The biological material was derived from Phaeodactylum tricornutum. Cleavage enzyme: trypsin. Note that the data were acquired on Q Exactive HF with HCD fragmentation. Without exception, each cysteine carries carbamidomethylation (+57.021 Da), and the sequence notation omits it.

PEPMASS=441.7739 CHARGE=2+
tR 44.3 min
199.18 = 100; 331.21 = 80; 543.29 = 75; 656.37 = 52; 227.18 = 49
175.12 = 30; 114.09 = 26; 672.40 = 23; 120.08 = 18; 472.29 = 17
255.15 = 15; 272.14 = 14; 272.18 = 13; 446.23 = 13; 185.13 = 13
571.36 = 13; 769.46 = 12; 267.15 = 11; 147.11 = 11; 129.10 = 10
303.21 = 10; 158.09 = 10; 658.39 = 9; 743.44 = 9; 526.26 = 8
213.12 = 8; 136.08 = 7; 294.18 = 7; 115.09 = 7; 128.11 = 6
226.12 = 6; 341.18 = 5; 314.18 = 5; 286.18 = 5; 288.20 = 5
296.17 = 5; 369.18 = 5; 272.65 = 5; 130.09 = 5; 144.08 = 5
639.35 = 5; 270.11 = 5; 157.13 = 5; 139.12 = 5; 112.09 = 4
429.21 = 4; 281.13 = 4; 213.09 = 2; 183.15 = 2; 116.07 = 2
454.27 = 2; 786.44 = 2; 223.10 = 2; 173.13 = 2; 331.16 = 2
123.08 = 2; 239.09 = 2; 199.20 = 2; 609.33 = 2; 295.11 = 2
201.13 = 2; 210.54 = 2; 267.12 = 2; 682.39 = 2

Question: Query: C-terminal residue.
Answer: Arginine, R.

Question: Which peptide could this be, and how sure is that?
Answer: IILPDGVR
How sure: confident
Lower-ranked matches: none

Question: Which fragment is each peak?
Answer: y1 (175.12), y3 (331.21), y4 (446.23), y5 (543.29), y6 (656.37), y7 (769.46), b2 (227.18), y1-NH3 (158.09), y3-NH3 (314.18), y4-NH3 (429.21), y5-NH3 (526.26), y6-NH3 (639.35), a2 (199.18), internal-PD (213.09), internal-PDG (270.11), internal-PDGV (369.18), imm R-NH3 (112.09)

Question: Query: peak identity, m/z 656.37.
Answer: It is y6 at m/z 656.37: the last 6 residues (LPDGVR), charge 1+.

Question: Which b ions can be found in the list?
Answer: b2.